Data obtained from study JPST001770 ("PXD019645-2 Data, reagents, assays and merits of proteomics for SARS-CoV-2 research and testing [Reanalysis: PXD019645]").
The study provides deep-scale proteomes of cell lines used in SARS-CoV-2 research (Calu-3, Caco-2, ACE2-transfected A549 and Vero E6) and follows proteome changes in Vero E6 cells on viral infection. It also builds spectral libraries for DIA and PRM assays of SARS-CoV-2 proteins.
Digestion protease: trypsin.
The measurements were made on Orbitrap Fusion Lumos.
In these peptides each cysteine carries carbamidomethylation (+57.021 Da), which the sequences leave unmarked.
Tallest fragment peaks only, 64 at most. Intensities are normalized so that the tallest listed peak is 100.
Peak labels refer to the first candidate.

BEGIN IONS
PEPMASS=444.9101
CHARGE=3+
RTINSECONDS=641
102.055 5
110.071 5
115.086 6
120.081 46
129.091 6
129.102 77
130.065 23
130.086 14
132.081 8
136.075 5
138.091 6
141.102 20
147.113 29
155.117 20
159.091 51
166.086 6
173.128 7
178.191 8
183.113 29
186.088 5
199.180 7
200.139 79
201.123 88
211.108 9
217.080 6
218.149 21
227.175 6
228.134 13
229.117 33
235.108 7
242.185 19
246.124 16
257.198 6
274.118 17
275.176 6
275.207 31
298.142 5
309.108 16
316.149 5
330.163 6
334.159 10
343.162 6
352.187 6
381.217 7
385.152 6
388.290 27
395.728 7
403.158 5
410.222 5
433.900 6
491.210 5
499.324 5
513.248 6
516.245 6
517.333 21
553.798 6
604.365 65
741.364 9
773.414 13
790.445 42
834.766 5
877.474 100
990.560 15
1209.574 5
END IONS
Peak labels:
- 102.055: immonium E
- 129.102: y_1-H2O
- 130.086: y_1-NH3
- 147.113: y_1
- 159.091: immonium W
- 173.128: internal LS-CO
- 183.113: internal LS-H2O
- 200.139: a_2
- 201.123: internal LS
- 211.108: b_2-NH3
- 217.080: internal SE
- 228.134: b_2
- 229.117: internal LD
- 242.185: internal LK
- 246.124: internal SW-CO
- 257.198: y_2-H2O
- 274.118: internal SW
- 275.207: y_2
- 298.142: internal DLS-H2O
- 316.149: internal DLS
- 330.163: internal SEL
- 343.162: b_3
- 385.152: internal WSE-H2O
- 388.290: y_3
- 395.728: y_6^2
- 403.158: internal WSE
- 499.324: y_4-H2O
- 516.245: internal WSEL
- 517.333: y_4
- 604.365: y_5
- 773.414: y_6-NH3
- 790.445: y_6
- 877.474: y_7
- 990.560: y_8
Candidate peptides: {"NLDLSWSELKK": "confident"}
Calculated mass: 1331.7085 Da; Mass error: -0.0 ppm; Matched intensity: 74%; Bonds covered: 9 of 10; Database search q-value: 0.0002